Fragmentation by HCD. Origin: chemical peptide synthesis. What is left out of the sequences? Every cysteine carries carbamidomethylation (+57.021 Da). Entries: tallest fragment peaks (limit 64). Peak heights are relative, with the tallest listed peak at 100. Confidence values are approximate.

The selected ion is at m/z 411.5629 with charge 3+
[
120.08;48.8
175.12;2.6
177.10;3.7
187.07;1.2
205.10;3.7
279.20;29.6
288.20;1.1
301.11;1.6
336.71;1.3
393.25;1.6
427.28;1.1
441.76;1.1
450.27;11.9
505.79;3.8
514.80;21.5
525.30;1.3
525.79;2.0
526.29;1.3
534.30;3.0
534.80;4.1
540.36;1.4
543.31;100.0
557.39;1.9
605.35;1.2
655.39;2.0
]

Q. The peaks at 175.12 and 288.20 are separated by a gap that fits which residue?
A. Observed 113.08, residue mass 113.08, matched to leucine or isoleucine (L/I).

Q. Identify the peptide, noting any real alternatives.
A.
1. FGENLDLRIR, very high, 99%

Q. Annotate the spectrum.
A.
| m/z | ion |
|---|---|
| 175.12 | y1 +R |
| 288.20 | y2 +I |
| 557.39 | y4 +LR |
| 279.20 | y4++ |
| 336.71 | y5++ +D |
| 393.25 | y6++ +L |
| 450.27 | y7++ +N |
| 514.80 | y8++ +E |
| 543.31 | y9++ +G |
| 205.10 | b2 +FG |
| 427.28 | y3-NH3 |
| 540.36 | y4-NH3 |
| 655.39 | y5-NH3 |
| 441.76 | y7-NH3++ |
| 505.79 | y8-H2O++ |
| 534.30 | y9-H2O++ |
| 534.80 | y9-NH3++ |
| 177.10 | a2 |
| 187.07 | internal GE |
| 301.11 | internal GEN |
| 120.08 | imm(F) |